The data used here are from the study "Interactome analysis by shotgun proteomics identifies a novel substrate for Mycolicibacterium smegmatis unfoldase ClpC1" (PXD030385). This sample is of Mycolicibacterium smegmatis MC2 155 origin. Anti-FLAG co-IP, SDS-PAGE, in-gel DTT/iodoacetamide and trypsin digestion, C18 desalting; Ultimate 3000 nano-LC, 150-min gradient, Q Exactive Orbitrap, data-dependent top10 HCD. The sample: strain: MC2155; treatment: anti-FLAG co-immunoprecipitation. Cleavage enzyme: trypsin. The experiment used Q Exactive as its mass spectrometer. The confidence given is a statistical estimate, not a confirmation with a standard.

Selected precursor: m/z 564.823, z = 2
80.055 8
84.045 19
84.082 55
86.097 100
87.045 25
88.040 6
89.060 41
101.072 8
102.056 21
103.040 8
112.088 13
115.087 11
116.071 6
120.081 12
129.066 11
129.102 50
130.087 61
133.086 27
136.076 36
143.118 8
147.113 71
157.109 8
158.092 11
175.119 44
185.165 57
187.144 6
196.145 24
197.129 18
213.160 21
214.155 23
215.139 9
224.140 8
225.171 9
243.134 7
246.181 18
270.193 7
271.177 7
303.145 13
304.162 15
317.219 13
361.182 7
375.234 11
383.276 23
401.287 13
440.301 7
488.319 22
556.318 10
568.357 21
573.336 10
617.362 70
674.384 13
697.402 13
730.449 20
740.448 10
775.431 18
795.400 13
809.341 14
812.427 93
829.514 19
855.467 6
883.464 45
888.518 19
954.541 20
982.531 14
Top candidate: RIIGQEDAVK
Match confidence: 99%
Also possible: none
Calculated monoisotopic mass: 1127.6299 Da | Backbone bonds with an ion: 8 of 9 | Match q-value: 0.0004 | Source protein: ATP-dependent Clp protease ATP-binding subunit ClpC1 (clpC1, A0R574) | Species: Mycolicibacterium smegmatis | Observed mass: 1127.631 Da
Fragment annotation:
147.113 y1
246.181 y2
317.219 y3
270.193 b2
383.276 b3
440.301 b4
568.357 b5
697.402 b6
812.427 b7
883.464 b8
982.531 b9
129.102 y1-H2O
130.087 y1-NH3
795.400 b7-NH3
855.467 a8
954.541 a9
84.045 E-H2O immonium
84.082 K-NH3 immonium
86.097 L/I immonium
88.040 D immonium
101.072 Q immonium
102.056 E immonium
112.088 R-NH3 immonium